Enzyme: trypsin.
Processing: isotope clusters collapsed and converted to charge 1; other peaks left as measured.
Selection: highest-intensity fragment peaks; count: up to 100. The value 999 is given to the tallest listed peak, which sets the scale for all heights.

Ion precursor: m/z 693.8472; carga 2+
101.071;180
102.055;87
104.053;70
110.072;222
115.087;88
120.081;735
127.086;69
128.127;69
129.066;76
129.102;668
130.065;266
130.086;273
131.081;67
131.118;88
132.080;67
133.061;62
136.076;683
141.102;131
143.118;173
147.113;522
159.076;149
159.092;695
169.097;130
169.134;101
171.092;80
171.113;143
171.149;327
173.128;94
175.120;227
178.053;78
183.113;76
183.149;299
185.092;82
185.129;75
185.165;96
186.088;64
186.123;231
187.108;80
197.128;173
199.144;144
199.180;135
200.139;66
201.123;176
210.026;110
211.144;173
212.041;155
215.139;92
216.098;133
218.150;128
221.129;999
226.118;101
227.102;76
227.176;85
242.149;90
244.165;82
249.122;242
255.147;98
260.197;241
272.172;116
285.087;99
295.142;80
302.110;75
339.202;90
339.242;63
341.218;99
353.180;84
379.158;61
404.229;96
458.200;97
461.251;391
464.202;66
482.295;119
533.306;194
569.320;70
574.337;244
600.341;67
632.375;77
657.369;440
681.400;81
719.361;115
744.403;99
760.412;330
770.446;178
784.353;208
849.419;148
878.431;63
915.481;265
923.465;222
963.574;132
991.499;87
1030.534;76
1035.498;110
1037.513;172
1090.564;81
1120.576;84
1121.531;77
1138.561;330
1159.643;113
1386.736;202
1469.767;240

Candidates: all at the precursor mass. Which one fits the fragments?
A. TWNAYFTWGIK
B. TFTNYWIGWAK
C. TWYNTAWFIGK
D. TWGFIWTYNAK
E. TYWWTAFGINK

Selected: B, TFTNYWIGWAK.

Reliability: 0.99
Fragment assignments: [(120.081, "immonium F"), (129.102, "y1-H2O"), (130.086, "y1-NH3"), (136.076, "immonium Y"), (147.113, "y1"), (159.092, "immonium W"), (200.139, "y2-H2O"), (201.123, "y2-NH3"), (218.150, "y2"), (221.129, "a2"), (249.122, "b2"), (379.158, "internal TNY"), (404.229, "y3"), (461.251, "y4"), (574.337, "y5"), (760.412, "y6"), (923.465, "y7"), (1037.513, "y8"), (1121.531, "y9-NH3"), (1138.561, "y9")]